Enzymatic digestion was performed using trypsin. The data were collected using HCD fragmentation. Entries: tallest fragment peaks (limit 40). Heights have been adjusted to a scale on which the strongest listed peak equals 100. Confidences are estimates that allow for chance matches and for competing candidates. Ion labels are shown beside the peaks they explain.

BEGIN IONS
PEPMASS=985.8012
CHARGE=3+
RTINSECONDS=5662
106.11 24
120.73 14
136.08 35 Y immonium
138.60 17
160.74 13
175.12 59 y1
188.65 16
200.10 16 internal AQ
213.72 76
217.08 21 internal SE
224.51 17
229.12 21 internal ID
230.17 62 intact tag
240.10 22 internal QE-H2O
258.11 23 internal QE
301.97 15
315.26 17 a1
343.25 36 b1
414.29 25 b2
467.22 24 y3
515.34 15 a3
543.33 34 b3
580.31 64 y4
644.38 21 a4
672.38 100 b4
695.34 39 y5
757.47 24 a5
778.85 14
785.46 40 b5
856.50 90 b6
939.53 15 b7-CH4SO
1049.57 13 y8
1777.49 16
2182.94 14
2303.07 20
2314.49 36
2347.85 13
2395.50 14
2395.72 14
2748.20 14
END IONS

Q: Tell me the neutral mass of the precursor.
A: It comes to 2954.382 Da, via (m/z − 1.00728) × 3.

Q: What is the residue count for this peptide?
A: The peptide has 23 residues.

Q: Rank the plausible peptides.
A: [TMT6plex]-LAEELAM[Oxidation]SEEDDAQEQLIDIYER
Posterior probability: 0.99

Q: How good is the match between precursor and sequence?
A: The calculated m/z equals 985.8041; accordingly, the error equals -3.0 ppm.

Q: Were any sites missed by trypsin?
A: It has none.

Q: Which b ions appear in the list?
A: b1, b2, b3, b4, b5 and b6.